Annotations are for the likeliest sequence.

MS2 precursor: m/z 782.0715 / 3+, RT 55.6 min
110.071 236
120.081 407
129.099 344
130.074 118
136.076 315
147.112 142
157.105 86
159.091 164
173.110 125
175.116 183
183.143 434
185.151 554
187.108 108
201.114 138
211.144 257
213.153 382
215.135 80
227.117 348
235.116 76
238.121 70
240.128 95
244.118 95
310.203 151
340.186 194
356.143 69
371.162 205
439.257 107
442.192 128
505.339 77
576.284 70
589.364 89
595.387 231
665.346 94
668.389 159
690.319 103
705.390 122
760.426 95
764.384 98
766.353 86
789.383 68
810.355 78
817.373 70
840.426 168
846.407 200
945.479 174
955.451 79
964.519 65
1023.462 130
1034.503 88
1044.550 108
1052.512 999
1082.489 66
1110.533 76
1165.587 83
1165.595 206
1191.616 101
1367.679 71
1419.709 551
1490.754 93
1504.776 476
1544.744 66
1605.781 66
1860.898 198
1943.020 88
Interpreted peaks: imm H 110.071; imm F 120.081; imm Y 136.076; int PSADA 442.192; y4 576.284; b7 668.389; y5 690.319; y6 789.383; y7 846.407; y8 945.479; y9 1044.550; y10 1191.616; y12 1419.709; y13 1490.754; y14 1605.781; y17 1860.898
Possible peptides:
1. VIISAPSADAPMFVVGVNHEKY | near certain, 99%
Modifications: none
Elemental formula: C107H166N26O31S
Explained intensity: 27%
Backbone bonds with an ion: 12 of 21
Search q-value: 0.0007
Neutral mass: 2343.193 Da
Order taken from the database: V1-A5, P6-S7, P11-M12, H19-Y22

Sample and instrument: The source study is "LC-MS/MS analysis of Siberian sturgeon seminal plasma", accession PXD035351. Sample organism: Acipenser baerii. Conditions of this sample: material: seminal plasma; treatment: LH-RH injection. The sample was digested using trypsin. Instrument = Orbitrap Exploris 480.